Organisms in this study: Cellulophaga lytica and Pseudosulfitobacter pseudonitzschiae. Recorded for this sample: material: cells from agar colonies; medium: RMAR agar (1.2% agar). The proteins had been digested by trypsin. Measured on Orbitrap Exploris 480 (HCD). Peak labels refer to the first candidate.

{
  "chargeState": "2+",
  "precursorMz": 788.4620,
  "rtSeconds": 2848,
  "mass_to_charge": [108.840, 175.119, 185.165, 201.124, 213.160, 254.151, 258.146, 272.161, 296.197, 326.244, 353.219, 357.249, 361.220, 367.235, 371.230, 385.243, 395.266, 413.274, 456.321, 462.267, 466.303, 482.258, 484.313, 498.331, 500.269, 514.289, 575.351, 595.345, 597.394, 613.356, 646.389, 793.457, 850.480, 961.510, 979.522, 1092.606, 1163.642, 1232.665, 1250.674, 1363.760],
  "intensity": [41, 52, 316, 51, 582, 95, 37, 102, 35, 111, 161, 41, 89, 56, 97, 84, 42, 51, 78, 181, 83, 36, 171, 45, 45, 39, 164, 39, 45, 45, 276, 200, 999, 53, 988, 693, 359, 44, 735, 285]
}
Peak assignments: 175.119 is y(1) +R | 361.220 is y(3) +SV | 462.267 is y(4) +T | 575.351 is y(5) +I | 646.389 is y(6) +A | 793.457 is y(7) +F | 850.480 is y(8) +G | 979.522 is y(9) +E | 1092.606 is y(10) +L | 1163.642 is y(11) +A | 1250.674 is y(12) +S | 1363.760 is y(13) +L | 213.160 is b(2) +VL | 326.244 is b(3) +L | 413.274 is b(4) +S | 484.313 is b(5) +A | 597.394 is b(6) +L | 961.510 is y(9)-H2O | 1232.665 is y(12)-H2O | 395.266 is b(4)-H2O | 466.303 is b(5)-H2O | 185.165 is a(2) | 456.321 is a(5) | 201.124 is int. LS | 254.151 is int. LSA-H2O | 272.161 is int. LSA | 385.243 is int. LLSA
First choice: VLLSALEGFAITSVR
Chance of being right: 99%
Elemental formula: C72H122N18O21; Matched intensity: 91%; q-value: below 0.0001; From protein: DNA-directed RNA polymerase subunit alpha (rpoA, F0RF18); Species: Cellulophaga lytica; Stretches of unproven order: V1-L2, S13-V14